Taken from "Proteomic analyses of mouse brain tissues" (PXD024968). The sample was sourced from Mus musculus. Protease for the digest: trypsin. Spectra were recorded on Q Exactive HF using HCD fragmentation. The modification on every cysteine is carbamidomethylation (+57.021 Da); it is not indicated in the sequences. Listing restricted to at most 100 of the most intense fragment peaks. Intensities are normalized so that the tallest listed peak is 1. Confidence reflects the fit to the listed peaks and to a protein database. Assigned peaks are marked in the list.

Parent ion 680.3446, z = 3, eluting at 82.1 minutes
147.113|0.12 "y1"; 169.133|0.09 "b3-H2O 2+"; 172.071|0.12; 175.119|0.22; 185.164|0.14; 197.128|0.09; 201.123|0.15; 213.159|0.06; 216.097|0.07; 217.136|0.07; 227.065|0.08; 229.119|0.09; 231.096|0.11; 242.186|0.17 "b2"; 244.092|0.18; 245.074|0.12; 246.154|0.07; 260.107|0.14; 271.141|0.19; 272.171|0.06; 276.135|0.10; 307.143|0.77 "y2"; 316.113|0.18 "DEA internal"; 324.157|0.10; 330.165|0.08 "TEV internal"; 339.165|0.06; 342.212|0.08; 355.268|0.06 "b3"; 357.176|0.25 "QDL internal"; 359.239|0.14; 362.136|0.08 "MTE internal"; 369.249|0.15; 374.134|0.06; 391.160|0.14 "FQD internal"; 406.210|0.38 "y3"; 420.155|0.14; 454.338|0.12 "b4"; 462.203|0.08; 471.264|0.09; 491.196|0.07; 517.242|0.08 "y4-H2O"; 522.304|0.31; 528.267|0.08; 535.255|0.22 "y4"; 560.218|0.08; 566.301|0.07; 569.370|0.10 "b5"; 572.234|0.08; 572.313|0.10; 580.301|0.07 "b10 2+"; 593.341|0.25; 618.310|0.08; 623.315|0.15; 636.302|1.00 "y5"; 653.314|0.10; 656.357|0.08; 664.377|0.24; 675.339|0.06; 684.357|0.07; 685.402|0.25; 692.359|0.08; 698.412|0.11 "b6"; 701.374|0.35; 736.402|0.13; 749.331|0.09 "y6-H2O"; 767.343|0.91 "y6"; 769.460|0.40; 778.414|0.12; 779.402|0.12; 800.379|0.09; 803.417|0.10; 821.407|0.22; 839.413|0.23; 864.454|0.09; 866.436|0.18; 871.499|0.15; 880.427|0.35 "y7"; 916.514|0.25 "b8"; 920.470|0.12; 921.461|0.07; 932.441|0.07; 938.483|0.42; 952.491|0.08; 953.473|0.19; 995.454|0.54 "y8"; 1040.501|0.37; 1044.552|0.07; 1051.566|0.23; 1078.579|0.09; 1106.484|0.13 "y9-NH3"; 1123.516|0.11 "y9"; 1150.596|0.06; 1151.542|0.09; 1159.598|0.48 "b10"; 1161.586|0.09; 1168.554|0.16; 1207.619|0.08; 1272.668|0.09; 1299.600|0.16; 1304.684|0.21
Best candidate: LKLVDEAFQDLMTEVCK
Conf.: 99%
PTMs: only the fixed ones
Calculated monoisotopic mass: 2038.0115 Da
Error: +0.2 ppm
Source protein: Myomesin-1 (Myom1, Q62234)
Species: Mus musculus
Observed mass: 2038.012 Da